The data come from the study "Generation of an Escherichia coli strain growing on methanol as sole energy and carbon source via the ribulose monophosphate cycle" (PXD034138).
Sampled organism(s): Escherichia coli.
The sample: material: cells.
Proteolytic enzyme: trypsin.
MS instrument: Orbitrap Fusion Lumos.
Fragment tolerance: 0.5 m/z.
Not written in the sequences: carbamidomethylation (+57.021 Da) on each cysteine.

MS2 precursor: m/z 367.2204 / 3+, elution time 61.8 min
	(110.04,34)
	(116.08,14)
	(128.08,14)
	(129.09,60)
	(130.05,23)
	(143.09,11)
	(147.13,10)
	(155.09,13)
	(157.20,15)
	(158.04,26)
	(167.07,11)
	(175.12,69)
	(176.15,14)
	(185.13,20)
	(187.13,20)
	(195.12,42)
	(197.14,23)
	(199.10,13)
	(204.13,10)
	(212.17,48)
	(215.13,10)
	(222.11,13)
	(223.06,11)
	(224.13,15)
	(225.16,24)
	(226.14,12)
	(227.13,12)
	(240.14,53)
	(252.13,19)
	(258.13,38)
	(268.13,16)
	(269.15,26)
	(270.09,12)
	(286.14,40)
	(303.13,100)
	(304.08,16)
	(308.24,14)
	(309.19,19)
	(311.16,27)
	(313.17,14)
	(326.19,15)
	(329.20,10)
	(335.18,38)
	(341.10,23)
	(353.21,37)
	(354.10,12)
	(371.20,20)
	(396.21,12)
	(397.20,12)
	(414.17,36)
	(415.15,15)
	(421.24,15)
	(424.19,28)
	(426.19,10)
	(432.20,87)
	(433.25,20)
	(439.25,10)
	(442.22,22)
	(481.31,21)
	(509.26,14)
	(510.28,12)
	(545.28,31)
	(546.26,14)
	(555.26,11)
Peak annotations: 175.12 [y(1)+], 303.13 [y(2)+], 432.20 [y(3)+], 545.28 [y(4)+], 258.13 [b(2)+], 371.20 [b(3)+], 442.22 [b(4)+], 555.26 [b(5)+], 335.18 [b(6)++], 158.04 [y(1)-NH3+], 240.14 [b(2)-H2O+], 353.21 [b(3)-H2O+], 354.10 [b(3)-H2O+ 13C], 433.25 [y(3)+ 13C], 546.26 [y(4)+ 13C]
Best hit: EKLALLEQR
Conf.: 99%
Close rivals: none found
Elemental formula: C48H86N14O15
Calculated monoisotopic mass: 1098.6397 Da
Share of listed intensity explained: 38%
Cleavages seen: 7 of 8
Order taken from the database: E1-K2